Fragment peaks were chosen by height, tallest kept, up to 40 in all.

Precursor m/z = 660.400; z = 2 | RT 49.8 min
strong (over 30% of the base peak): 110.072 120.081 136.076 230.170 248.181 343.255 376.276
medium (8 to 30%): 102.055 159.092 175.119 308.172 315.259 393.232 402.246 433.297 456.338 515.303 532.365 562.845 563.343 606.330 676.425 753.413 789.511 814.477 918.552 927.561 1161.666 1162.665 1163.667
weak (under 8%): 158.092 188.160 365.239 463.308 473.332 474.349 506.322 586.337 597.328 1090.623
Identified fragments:
175.119	y1 +R
402.246	y3 +NL
814.477	y7
927.561	y8 +L
393.232	b1 +(tmt)-Y
506.322	b2 +L
563.343	b3 +G
676.425	b4 +L
789.511	b5 +L
918.552	b6 +E
158.092	y1-NH3
365.239	a1
102.055	imm. E
136.076	imm. Y
230.170	whole tag
Match: (tmt)-YLGLLENLR (near certain)
PTMs: a TMT 6/10/11-plex tag on the N-terminus; Calculated mass: 1318.7812 Da; Share of listed intensity explained: 38%; Backbone bonds with an ion: 7 of 8; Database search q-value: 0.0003; Precursor neutral mass: 1318.785 Da; Residues the ladder does not order: N7-L8

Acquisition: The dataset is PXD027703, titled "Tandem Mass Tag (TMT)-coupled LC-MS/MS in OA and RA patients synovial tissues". Sampled organism(s): Homo sapiens. Quantitative proteomics comparing synovial tissue from rheumatoid arthritis and osteoarthritis patients undergoing joint replacement. Patient samples were pooled into three groups per disease, TMT-labelled, combined into one multiplex and fractionated by high pH reversed phase; each run is one fraction of the mixed sample. The sample: run type: fraction series; material: synovial tissue; mixed groups: rheumatoid arthritis pools and osteoarthritis pools; extract: high pH reversed-phase peptide fraction. The proteins underwent trypsin digestion. Fragment spectra were generated by HCD and measured on Q Exactive.